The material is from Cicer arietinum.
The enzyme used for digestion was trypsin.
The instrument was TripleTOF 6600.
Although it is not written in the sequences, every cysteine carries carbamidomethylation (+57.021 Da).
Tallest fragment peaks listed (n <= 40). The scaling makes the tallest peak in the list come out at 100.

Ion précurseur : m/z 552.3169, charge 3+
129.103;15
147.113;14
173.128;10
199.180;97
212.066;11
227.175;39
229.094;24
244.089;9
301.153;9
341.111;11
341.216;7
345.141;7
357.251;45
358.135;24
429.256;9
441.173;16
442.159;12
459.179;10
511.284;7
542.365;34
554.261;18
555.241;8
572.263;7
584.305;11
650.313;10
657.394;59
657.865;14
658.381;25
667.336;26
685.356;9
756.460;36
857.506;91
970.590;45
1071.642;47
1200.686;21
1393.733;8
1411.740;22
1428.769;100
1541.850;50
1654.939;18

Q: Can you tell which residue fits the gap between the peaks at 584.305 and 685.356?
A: The distance between the peaks is 101.051, which fits the residue mass of threonine (T), 101.048.

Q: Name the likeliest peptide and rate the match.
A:
* ILNNETITVDGKPIK (high)

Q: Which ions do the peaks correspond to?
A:
| m/z | ion |
|---|---|
| 1428.77 | y13 |
| 199.18 | a2 |
| 857.51 | y8 |
| 657.39 | y6 |
| 1541.85 | y14 |
| 1071.64 | y10 |
| 357.25 | y3 |
| 970.59 | y9 |
| 227.18 | b2 |
| 756.46 | y7 |
| 542.37 | y5 |
| 667.34 | b6-18 |
| 229.09 | int. NN |
| 358.14 | int. NNE |
| 1411.74 | y13-17 |
| 1200.69 | y11 |
| 1654.94 | prec |
| 129.10 | y1-18 |
| 147.11 | y1 |
| 657.87 | y12^2 |
| 584.31 | b5 |
| 459.18 | int. NNET |
| 685.36 | b6 |
| 301.15 | int. DGK |
| 429.26 | y8^2 |
| 341.22 | b3 |
| 345.14 | int. NET |

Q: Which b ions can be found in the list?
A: b2, b3, b5 and b6.